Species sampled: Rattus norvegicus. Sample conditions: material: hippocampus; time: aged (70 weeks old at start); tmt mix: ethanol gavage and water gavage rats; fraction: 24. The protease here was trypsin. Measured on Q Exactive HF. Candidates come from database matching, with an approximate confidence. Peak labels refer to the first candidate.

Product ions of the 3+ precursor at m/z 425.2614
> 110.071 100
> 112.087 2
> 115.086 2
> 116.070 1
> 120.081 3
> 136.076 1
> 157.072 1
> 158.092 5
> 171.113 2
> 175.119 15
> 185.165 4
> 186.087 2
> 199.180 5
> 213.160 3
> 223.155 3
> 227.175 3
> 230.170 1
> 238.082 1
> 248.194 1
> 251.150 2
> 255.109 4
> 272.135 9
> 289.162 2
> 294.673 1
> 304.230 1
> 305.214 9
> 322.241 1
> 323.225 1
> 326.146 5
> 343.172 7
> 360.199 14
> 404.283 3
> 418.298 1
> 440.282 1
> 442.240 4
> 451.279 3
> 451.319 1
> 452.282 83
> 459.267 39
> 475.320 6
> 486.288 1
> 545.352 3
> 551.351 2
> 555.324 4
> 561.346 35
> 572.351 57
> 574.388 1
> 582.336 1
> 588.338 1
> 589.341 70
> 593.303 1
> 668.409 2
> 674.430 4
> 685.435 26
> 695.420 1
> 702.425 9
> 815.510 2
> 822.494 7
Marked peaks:
imm. H: 110.071
imm. R-NH3: 112.087
imm. F: 120.081
y1-NH3: 158.092
internal VA: 171.113
y1: 175.119
internal LV-CO: 185.165
internal AN: 186.087
internal LL-CO: 199.180
internal LV: 213.160
internal HL-CO: 223.155
internal LL: 227.175
internal HL: 251.150
y2-NH3: 272.135
y2: 289.162
whole tag: 305.214
y3-NH3: 343.172
y3: 360.199
y4-NH3: 442.240
b1: 452.282
y4: 459.267
y5-NH3: 555.324
a2: 561.346
y5: 572.351
b2: 589.341
y6-NH3: 668.409
a3: 674.430
y6: 685.435
b3: 702.425
b4: 815.510
y7: 822.494
Sequence: [+304.2071]-FHLLVANR [0.99]
Modified residues: a TMTpro tag on the N-terminus
Theoretical neutral mass: 1272.7627 Da
Explained intensity: 91%
Bonds covered: 7 of 7
Source protein: Target of myb1 like 2 membrane trafficking protein (Tom1l2, A0A8I5ZP70)
Location: 85-92
Organism: Rattus norvegicus
Neutral mass: 1272.762 Da
Stretches of unproven order: none